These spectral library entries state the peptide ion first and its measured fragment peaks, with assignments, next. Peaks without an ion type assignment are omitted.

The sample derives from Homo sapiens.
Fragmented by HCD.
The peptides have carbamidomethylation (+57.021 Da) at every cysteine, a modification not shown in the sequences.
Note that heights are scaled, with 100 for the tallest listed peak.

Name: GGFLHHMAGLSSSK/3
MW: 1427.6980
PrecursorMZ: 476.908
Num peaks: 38
110.072 27 imm. H
115.051 7 b2
120.081 100 imm. F
129.103 21 y1-H2O
130.087 12 y1-NH3
147.113 19 y1
205.098 3 internal GF
216.135 6 y2-H2O
234.125 4 a3
234.145 16 y2
251.151 23 internal LH
262.119 16 b3
269.108 4 internal HM
275.126 17 internal HH
321.178 14 y3
325.166 7 b6(2+)
388.211 10 internal LHH
389.869 3 y11(3+)
390.685 7 b7(2+)
398.221 4 internal FLH
408.210 32 y4
426.202 9 b8(2+)
438.894 8 y12(3+)
454.715 12 b9(2+)
457.899 13 y13(3+)
459.227 34 y9(2+)
512.262 7 b5
518.754 9 y10-H2O(2+)
521.296 9 y5
527.761 52 y10(2+)
560.307 3 y6-H2O
575.302 3 y11-H2O(2+)
578.315 52 y6
584.301 30 y11(2+)
649.347 64 y7
657.836 13 y12(2+)
780.394 36 y8
917.451 46 y9
Chance of being right: 0.99

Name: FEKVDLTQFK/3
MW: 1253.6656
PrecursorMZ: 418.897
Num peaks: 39
120.081 100 imm. F
129.103 34 y1-H2O
130.087 5 y1-NH3
147.113 8 y1
187.145 7 internal LT-CO
215.139 4 internal LT
230.113 8 internal TQ
240.135 17 internal EK-H2O
249.124 12 a2
258.146 2 internal EK
276.171 3 y2-H2O
277.120 5 b2
294.182 21 y2
310.157 5 b5(2+)
339.203 4 internal EKV-H2O
343.199 7 internal KVD
357.214 3 internal EKV
404.230 10 y3-H2O
405.213 13 b3
412.891 3 p-H2O(3+)
422.238 6 y3
456.283 1 internal KVDL
472.242 4 internal EKVD
486.272 3 b4-H2O
489.785 8 y8(2+)
504.282 3 b4
505.277 1 y4-H2O
506.268 1 y4-NH3
523.289 28 y4
545.302 11 y9-H2O(2+)
554.308 4 y9(2+)
618.356 1 y5-H2O
619.308 12 b5
636.374 11 y5
732.395 1 b6
733.389 3 y6-H2O
751.400 17 y6
833.450 1 b7
850.465 13 y7
Chance of being right: 0.99

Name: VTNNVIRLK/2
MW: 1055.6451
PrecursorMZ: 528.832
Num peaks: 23
129.102 41 y1-H2O
130.087 10 y1-NH3
147.113 30 y1
173.128 56 a2
201.123 31 b2
214.119 9 internal NV
216.098 8 internal TN
229.093 7 internal NN
260.196 8 y2
297.157 12 b3-H2O
328.162 8 internal NNV
416.299 13 y3
428.773 30 y7(2+)
429.208 13 b4
470.785 13 y8-NH3(2+)
479.298 53 y8(2+)
623.347 31 b6-H2O
628.449 38 y5
725.467 10 y6-NH3
742.490 48 y6
839.509 17 y7-NH3
856.537 100 y7
957.579 47 y8
Chance of being right: 0.99